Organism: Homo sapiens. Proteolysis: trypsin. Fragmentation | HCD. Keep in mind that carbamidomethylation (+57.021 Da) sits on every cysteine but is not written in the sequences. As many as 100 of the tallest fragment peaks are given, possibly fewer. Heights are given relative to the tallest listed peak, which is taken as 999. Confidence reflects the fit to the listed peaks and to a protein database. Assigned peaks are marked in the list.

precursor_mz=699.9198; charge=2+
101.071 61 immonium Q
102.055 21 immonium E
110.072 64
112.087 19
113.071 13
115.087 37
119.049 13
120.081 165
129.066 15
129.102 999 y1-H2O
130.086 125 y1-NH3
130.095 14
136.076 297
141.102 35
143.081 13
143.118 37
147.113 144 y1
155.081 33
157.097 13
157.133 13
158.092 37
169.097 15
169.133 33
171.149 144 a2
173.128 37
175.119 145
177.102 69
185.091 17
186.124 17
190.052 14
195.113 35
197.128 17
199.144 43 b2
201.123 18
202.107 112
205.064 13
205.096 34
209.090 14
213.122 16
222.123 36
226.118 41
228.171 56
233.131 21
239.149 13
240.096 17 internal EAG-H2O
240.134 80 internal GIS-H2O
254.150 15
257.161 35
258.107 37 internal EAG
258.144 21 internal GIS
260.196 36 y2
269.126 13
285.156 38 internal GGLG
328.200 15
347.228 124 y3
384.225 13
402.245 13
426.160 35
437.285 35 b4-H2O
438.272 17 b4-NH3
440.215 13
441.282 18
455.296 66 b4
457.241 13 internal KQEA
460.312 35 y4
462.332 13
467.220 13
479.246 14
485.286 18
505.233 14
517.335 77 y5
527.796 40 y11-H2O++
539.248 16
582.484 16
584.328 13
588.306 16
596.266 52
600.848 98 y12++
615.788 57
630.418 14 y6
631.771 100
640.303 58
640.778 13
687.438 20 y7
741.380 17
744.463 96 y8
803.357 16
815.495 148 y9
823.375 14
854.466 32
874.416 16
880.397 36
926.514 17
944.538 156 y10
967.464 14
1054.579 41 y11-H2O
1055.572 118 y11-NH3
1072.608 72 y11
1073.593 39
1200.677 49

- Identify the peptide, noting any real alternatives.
  1. VVKQEAGGLGISIK: near certain, 99%

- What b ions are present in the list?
  b2 and b4.

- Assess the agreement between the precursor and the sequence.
  A theoretical m/z of 699.9194 puts the error at +0.6 ppm.